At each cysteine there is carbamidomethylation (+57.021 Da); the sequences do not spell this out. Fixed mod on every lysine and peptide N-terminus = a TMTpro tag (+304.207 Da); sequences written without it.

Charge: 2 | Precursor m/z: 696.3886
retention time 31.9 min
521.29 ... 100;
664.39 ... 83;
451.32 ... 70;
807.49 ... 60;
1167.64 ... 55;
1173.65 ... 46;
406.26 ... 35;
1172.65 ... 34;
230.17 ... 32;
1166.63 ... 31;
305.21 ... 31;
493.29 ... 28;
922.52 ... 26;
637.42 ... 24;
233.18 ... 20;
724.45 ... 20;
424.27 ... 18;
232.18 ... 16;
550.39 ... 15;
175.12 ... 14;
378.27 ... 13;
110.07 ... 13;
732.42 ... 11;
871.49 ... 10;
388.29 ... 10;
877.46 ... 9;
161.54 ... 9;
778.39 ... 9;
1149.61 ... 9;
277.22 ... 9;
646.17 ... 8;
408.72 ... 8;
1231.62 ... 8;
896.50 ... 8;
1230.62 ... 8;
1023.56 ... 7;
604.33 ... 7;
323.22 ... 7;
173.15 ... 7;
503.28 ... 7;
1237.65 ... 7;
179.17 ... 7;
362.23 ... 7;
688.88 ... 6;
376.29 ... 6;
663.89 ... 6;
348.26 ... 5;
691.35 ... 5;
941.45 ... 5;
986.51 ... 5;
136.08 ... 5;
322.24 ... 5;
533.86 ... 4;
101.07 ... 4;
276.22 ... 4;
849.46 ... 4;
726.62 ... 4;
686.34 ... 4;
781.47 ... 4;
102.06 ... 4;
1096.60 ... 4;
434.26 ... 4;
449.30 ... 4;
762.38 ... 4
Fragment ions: y1 = 451.32; y2 = 550.39; y3 = 637.42; y4 = 724.45; y5 = 871.49; y6 = 986.51; b1 = 406.26; b2 = 521.29; b6 = 941.45; y5-CH4SO = 807.49; y6-CH4SO = 922.52; b2-H2O = 503.28; b3-CH4SO = 604.33; b4-CH4SO = 691.35; b5-CH4SO = 778.39; b6-CH4SO = 877.46; a1 = 378.27; a2 = 493.29; precursor-CH4SO++ = 664.39; cleaved tag = 305.21
Interpretation: TN(deam)M(ox)SSVK
Conf.: confident
Mods: deamidation on N2 and oxidation on M3
Molecular formula: C46[13C]14H104N10[15N]4O20S
Precursor mass error: +0.2 ppm
Matched intensity: 53%
Bond coverage: 6 of 6
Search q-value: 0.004
Protein: Mediator of DNA damage checkpoint protein 1 (MDC1, Q14676)
Protein's organism: Homo sapiens
Precursor neutral mass: 1390.763 Da
Order not shown by the fragments: none

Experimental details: Source organism: Homo sapiens. HEK293 cells treated, heat-challenged (IMPRINTS-CETSA), soluble proteins digested, TMT16-labelled, pooled and fractionated offline; fractions analysed by LC-MS/MS on a Q Exactive. Sample conditions: strain: HEK293; material: cells; fraction: 8. The proteins underwent trypsin digestion. Precursors were fragmented using HCD; instrument: Q Exactive.